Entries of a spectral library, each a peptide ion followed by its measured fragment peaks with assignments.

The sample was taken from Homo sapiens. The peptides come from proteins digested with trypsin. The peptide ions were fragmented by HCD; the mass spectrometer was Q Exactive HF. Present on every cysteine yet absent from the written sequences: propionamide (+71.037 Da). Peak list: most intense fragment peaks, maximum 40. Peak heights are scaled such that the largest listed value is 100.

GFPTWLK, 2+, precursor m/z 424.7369
70.0656  50% imm P
70.0695  1%
72.0813  13%
74.0605  1% imm T
84.0445  3%
84.0810  9% imm K-17
86.0967  40% imm L/I
91.8815  2%
104.0530  5%
110.0714  6%
120.0807  73% imm F
129.1021  11% y1-18
130.0651  1%
130.0858  6% y1-17
132.0806  2%
136.0756  4%
143.0812  3%
147.1124  14% y1
159.0912  15% imm W
171.1127  5% int(PT-28)
175.1181  3%
177.0848  1%
177.1016  100% a2
177.1172  2%
181.0964  3% int(PT-18)
199.1077  7% int(PT)
205.0969  6% b2
213.0872  2%
260.1969  7% y2
272.1758  4% int(WL-28)
288.1338  4% int(TW)
300.1709  1% int(WL)
322.6911  26% y5^2
367.1747  11%
385.1837  11% b4-18
446.2739  9% y3
470.2737  3%
498.2650  4%
547.3207  7% y4
644.3713  6% y5
Confidence in the match: 0.99

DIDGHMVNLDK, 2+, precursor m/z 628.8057
102.0551  14%
110.0714  32% imm H
120.0807  49%
127.0863  9%
129.1020  46% y1-18
130.0861  25% y1-17
136.0753  100%
147.1123  31% y1
155.0810  15%
175.1188  20%
183.1123  11%
183.1483  12%
201.1226  57% a2
211.1437  10%
221.1275  10%
229.1174  11% b2
249.1589  88%
262.1382  11% y2
277.1537  27%
404.2242  13%
489.2635  9% y4
510.2257  12%
514.7442  8% y9^2
517.3049  11%
524.3295  13%
572.8551  10%
588.3383  21% y5
669.2542  9% b6
675.3711  15%
676.3788  17%
694.3319  15%
719.3657  8% y6
768.3258  8% b7
775.3954  14%
778.3844  42%
882.3619  8% b8
907.4242  79%
909.4206  12%
1020.4954  8%
1047.6594  15%
Confidence in the match: 0.90

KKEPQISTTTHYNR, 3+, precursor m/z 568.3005
129.1024  100% b2^2
130.0866  13%
147.1131  11%
175.1194  38% y1
223.1554  62%
226.1181  55% int(PQ)
240.1341  13%
251.1506  67%
272.1712  27%
337.1513  39% int(EPQ-18)
345.6691  10% y5^2
355.1624  10% int(EPQ)
386.2407  10% b3
445.6839  10%
452.2245  45% y3
492.2338  9%
493.6975  14%
502.2010  40%
502.7036  55%
515.7133  11%
524.7198  12%
535.8119  10%
536.2490  10%
538.7330  13%
547.2561  12%
562.9626  11%
589.2836  50% y4
659.3302  64% y11^2
690.3314  34% y5
791.3786  41% y6
809.2807  11%
821.3443  77%
885.3386  62%
892.4212  36% y7
934.4309  37%
979.4639  72% y8
998.4312  13%
1092.5422  42% y9
1317.6219  11%
1318.6038  10%
Confidence in the match: 0.99